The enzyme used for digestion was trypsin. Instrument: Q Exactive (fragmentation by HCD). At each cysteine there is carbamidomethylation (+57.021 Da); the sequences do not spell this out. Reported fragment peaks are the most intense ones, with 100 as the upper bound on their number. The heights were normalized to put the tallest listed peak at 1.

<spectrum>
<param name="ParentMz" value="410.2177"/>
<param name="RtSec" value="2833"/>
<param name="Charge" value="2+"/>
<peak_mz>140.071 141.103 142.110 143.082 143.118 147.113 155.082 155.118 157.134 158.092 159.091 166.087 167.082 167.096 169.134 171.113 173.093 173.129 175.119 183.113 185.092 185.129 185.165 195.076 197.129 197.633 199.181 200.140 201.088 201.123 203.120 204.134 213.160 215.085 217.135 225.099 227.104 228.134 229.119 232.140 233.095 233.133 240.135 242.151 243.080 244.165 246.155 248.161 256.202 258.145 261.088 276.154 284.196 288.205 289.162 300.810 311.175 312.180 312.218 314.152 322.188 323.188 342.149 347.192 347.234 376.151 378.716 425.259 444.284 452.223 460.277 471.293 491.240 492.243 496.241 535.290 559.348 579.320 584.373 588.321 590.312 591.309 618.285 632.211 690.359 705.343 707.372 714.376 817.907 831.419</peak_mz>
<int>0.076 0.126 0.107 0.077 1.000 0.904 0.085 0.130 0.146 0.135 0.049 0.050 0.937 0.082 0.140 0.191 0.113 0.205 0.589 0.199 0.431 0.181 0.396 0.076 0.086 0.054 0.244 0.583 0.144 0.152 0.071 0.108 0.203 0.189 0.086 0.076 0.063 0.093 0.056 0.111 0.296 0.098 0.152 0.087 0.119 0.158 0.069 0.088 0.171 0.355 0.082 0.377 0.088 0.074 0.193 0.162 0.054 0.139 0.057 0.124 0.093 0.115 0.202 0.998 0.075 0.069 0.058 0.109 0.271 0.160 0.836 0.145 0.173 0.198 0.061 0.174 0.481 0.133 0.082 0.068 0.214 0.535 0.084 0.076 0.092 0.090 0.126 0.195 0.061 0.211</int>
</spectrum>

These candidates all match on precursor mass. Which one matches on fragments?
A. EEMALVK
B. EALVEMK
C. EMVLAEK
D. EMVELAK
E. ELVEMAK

(C)

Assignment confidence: 95%
Identified fragments:
m/z 147.113: y1+
m/z 276.154: y2+
m/z 347.192: y3+
m/z 460.277: y4+
m/z 559.348: y5+
m/z 261.088: b2+
m/z 258.145: y2-H2O+
m/z 243.080: b2-H2O+
m/z 342.149: b3-H2O+
m/z 233.095: a2+
m/z 284.196: VLA internal